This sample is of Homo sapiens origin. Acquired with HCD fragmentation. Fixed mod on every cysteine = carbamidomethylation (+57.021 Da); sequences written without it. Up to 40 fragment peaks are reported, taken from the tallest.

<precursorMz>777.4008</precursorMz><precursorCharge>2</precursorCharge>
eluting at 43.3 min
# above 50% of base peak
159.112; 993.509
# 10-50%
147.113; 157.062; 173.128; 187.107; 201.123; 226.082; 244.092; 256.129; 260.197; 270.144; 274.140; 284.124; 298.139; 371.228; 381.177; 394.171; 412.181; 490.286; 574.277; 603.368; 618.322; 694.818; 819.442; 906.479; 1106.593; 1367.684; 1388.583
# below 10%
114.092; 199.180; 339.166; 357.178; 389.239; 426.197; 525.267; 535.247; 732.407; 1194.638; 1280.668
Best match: SVSSSLSSSELTELK, almost certain
Molecular formula: C64H112N16O28 | Mass error: +2.5 ppm | Backbone bonds with an ion: 12 of 14 | From protein: FAS-associated death domain protein (FADD, Q13158) | Species: Homo sapiens | Precursor neutral mass: 1552.787 Da | Stretches of unproven order: S1-V2
Explained peaks: 147.113 y1; 159.112 a2; 173.128 int. SL-CO; 187.107 b2; 201.123 int. SL; 256.129 b3-H2O; 260.197 y2; 274.140 b3; 371.228 y3-H2O; 389.239 y3; 490.286 y4; 603.368 y5; 732.407 y6; 819.442 y7; 906.479 y8; 993.509 y9; 1106.593 y10; 1367.684 y13